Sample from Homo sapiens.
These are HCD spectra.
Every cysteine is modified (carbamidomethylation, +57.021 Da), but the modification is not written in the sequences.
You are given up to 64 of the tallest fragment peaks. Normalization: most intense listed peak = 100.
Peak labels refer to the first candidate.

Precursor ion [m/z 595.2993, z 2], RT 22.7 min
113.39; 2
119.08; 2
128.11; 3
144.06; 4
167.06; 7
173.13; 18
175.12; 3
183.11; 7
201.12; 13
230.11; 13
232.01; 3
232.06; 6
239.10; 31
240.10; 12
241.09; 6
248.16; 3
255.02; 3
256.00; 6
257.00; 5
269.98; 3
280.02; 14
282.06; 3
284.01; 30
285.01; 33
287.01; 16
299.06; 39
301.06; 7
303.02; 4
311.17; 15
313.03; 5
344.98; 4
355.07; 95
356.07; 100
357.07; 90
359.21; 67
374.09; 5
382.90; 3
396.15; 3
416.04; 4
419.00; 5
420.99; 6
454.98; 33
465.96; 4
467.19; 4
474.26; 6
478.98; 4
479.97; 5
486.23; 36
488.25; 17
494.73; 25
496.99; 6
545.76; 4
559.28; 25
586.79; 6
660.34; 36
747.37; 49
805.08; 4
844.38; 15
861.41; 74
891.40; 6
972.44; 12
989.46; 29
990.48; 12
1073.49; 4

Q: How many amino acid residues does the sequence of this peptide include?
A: Length: 11 residues.

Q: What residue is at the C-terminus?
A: Arginine, i.e. R.

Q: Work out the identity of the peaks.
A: 175.12: y1, 359.21: y3, 488.25: y4, 559.28: y5, 660.34: y6, 747.37: y7, 861.41: y8, 989.46: y9, 545.76: y10²⁺, 201.12: b2, 844.38: y8-NH3, 972.44: y9-NH3, 486.23: y9-H2O²⁺, 1073.49: y10-NH3, 183.11: b2-H2O, 311.17: b3-H2O, 173.13: a2, 586.79: prec-NH3²⁺

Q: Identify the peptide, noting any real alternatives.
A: VTQNSTAEPSR, confident, 99%

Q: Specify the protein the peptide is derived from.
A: F-BAR domain only protein 1 (FCHO1, O14526), residues 331 to 341.

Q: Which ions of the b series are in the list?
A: b2.

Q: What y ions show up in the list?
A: y1, y3, y4, y5, y6, y7, y8, y9 and y10.